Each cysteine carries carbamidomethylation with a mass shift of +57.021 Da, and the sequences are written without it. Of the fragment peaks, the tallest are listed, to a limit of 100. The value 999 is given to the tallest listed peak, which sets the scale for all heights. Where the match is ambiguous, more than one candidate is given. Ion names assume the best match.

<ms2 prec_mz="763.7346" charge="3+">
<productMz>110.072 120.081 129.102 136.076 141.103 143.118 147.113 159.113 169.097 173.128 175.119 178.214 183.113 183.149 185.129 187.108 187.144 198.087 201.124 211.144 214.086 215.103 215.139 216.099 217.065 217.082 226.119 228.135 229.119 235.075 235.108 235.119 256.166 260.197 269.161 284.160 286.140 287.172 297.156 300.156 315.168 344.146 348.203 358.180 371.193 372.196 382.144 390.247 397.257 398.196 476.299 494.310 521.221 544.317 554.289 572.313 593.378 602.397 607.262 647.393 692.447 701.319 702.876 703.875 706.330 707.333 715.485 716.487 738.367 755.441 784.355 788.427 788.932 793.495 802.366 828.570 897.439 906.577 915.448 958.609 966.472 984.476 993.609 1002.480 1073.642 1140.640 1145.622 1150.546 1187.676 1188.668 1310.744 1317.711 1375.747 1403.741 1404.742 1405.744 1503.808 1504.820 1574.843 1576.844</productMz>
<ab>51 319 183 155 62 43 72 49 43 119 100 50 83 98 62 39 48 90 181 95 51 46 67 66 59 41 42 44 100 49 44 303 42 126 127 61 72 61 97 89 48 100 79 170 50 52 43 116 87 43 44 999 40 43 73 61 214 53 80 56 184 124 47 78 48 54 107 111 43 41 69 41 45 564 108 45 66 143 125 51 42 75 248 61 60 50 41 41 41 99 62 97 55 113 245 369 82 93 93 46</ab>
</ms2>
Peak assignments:
147.113  y1 +K
260.197  y2 +L
397.257  y3 +H
494.310  y4 +P
593.378  y5 +V
692.447  y6 +V
793.495  y7 +T
906.577  y8 +L
993.609  y9 +S
1140.640  y10 +M[+15.9949]
229.119  b2 +LD
344.146  b3 +D
701.319  b6 +PLM[+15.9949]
802.366  b7 +T
915.448  b8 +L
1002.480  b9 +S
129.102  y1-H2O
476.299  y4-H2O
1310.744  y12-CH4SO
738.367  b7-CH4SO
784.355  b7-H2O
897.439  b8-H2O
984.476  b9-H2O
201.124  a2
183.149  internal PL-CO
187.144  internal TL-CO
211.144  internal PL
215.139  internal TL
217.065  internal M[+15.9949]S-H2O
235.075  internal M[+15.9949]S
235.108  internal SF
235.119  internal PH
348.203  internal PHL
358.180  internal PLM[+15.9949]
382.144  internal SFM[+15.9949]
572.313  internal PLM[+15.9949]TL
110.072  immonium H
120.081  immonium F
Match: LDDPLM[+15.9949]TLSFM[+15.9949]SLTVVPHLK (prob. 0.99)
Formula: C103H169N23O31S2
Monoisotopic mass: 2288.1796 Da
Error: +1.0 ppm
Share of listed intensity explained: 55%
Observed mass: 2288.182 Da
Residues whose order the peaks leave open: L1-D2, P4-M6

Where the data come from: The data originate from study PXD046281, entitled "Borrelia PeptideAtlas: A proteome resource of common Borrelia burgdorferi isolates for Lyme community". The sample comes from Borreliella burgdorferi. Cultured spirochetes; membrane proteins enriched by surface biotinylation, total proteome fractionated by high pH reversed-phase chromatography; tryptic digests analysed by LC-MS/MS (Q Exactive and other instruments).